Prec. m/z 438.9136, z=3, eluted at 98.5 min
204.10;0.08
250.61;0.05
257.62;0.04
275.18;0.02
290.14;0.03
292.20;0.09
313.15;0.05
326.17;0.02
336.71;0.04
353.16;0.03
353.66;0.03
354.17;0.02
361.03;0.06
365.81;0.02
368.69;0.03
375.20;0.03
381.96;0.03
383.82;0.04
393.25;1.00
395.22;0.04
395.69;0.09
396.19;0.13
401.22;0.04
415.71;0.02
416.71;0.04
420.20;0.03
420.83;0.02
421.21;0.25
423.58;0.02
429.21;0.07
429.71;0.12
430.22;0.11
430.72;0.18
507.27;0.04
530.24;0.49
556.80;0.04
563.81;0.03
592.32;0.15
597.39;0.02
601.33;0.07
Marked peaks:
  393.25 y7(2+)
  530.24 b4
  592.32 b10(2+)
  507.27 b8(2+)
  563.81 b9(2+)
First choice: (-17.03)-QRFDARQKIGL
Estimated confidence: fairly confident
Runners-up: -
Modified residues: cyclisation to pyroglutamate on the N-terminus; Formula: C58H95N19O16; Calculated monoisotopic mass: 1313.7204 Da; Error: -1.1 ppm; Bond coverage: 4 of 10; Source protein: Polymerase delta-interacting protein 3 (POLDIP3, Q9BY77); Measured neutral mass: 1313.719 Da

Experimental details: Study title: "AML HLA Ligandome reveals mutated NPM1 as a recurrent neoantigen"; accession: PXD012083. Sample: Homo sapiens. Conditions of this sample: material: peripheral blood mononuclear cells; clinical group: acute myeloid leukemia; extract: HLA-bound peptides (immunoprecipitation). Digestion enzyme: none used. Method used for fragmentation: CID.